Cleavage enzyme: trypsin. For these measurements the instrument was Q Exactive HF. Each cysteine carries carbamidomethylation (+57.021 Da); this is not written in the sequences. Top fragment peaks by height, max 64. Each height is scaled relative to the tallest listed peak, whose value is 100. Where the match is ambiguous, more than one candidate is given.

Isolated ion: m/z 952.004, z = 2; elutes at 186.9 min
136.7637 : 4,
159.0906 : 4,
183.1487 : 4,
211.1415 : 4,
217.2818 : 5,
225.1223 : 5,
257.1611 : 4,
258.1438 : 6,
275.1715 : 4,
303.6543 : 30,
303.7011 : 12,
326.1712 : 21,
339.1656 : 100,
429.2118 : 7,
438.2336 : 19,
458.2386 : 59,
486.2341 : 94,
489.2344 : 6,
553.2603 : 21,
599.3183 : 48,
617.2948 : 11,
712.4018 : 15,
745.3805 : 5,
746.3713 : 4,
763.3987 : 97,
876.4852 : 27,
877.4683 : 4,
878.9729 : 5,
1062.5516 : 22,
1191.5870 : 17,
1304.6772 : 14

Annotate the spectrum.
y2 +QK (275.1715), y3 +Y (438.2336), y4 +D (553.2603), y6 +PI (763.3987), y7 +L (876.4852), y8 +W (1062.5516), y9 +E (1191.5870), y10 +L (1304.6772), b2 +[Gln->pyro-Glu]-QL (225.1223), b3 +N (339.1656), b4 +F (486.2341), b5 +L (599.3183), b6 +L (712.4018), y2-H2O (257.1611), y2-NH3 (258.1438), y6-H2O (745.3805), y6-NH3 (746.3713), a4 (458.2386), int. LP-CO (183.1487), int. LP (211.1415), int. PID (326.1712), int. LEW (429.2118), int. PIDY (489.2344), int. PIDYQ (617.2948), Imm-W (159.0906)

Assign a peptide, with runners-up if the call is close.
[Gln->pyro-Glu]-QLNFLLEWLPIDYQK
Confidence: 99%
Competing matches: n/a